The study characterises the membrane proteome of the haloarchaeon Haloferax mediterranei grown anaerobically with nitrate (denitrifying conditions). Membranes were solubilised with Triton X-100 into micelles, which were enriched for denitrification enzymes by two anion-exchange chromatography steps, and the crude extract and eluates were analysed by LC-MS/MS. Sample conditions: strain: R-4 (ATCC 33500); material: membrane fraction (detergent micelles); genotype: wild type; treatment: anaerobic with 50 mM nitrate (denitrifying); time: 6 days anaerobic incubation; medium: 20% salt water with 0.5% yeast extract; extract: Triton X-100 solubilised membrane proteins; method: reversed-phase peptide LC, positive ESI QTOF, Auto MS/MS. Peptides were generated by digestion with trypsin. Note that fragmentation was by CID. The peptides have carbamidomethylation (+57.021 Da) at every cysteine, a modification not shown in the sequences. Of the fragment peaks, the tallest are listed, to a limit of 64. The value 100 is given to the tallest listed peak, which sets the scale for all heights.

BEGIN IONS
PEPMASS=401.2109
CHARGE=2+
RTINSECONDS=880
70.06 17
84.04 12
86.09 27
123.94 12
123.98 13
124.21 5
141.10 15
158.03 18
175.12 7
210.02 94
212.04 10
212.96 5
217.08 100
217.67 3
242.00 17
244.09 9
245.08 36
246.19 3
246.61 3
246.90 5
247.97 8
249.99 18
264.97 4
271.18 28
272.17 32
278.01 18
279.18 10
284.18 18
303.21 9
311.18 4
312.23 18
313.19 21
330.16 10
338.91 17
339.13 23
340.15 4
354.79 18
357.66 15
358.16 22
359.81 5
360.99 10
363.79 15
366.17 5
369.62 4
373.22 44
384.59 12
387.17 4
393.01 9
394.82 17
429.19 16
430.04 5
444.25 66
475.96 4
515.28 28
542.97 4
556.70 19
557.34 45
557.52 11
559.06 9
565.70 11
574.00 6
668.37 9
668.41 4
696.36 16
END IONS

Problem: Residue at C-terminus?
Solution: R, that is, arginine.

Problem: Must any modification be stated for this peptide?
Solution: No, there is none to report.

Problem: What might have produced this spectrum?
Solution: DEIAPTR - 0.90

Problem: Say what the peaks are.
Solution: y1 175.12, y3 373.22, y4 444.25, y5 557.34, y5^2 279.18, b2 245.08, b3 358.16, b4 429.19, y6-H2O 668.37, b3-H2O 340.15, a2 217.08, P immonium 70.06, L/I immonium 86.09

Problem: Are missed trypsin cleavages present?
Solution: Zero.

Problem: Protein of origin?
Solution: Abhydrolase domain-containing 18 (HFX_1776, I3R5H1), residues 421 to 427 (other genes whose proteins hold it: 1).

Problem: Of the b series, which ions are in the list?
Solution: b2, b3 and b4.

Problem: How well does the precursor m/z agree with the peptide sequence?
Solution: Compared with the calculated m/z (401.2087), the error amounts to +5.5 ppm.